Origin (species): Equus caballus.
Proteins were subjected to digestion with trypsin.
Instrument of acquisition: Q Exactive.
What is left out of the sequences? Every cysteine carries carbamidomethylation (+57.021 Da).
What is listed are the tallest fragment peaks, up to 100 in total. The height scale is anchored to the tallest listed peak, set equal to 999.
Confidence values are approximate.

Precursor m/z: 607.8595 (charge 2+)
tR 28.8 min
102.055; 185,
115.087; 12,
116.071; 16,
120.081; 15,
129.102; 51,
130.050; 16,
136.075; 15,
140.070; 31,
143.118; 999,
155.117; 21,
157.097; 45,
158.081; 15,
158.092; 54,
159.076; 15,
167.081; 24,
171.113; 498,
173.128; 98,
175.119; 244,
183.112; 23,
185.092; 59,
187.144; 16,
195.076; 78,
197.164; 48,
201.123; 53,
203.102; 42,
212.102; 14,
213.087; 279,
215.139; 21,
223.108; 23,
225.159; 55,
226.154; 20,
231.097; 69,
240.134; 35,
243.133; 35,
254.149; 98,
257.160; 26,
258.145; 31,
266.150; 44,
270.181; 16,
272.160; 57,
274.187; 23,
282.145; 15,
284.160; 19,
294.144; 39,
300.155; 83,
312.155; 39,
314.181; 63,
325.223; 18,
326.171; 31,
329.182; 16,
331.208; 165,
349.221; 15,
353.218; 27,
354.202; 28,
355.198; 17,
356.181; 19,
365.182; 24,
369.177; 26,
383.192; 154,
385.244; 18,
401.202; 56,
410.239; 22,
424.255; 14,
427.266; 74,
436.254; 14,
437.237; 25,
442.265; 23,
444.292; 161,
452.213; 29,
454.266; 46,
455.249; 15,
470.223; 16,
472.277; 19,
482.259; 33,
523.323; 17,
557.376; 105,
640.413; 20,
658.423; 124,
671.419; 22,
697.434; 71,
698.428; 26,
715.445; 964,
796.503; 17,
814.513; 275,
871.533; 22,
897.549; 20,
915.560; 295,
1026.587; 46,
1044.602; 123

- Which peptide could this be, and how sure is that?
  VAESLQLVTVR
Reliability: 0.98

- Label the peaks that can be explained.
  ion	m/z
y1+ +R	175.119
y2+ +V	274.187
y6+	715.445
y8+ +SL	915.560
y9+ +E	1044.602
b2+ +VA	171.113
b3+ +E	300.155
y1-NH3+	158.092
y2-NH3+	257.160
y6-H2O+	697.434
y6-H2O++	349.221
y8-H2O+	897.549
y9-H2O+	1026.587
b3-H2O+	282.145
b4-H2O+	369.177
b5-H2O+	482.259
a2+	143.118
a3+	272.160
int SL-CO	173.128
int SL-H2O	183.112
int SL	201.123
int SLQ	329.182
int AESL	401.202
int SLQL	442.265
imm E	102.055

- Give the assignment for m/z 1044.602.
  The annotation at m/z 1044.602 is y9+, which stands for the last 9 residues (ESLQLVTVR), charge 1+.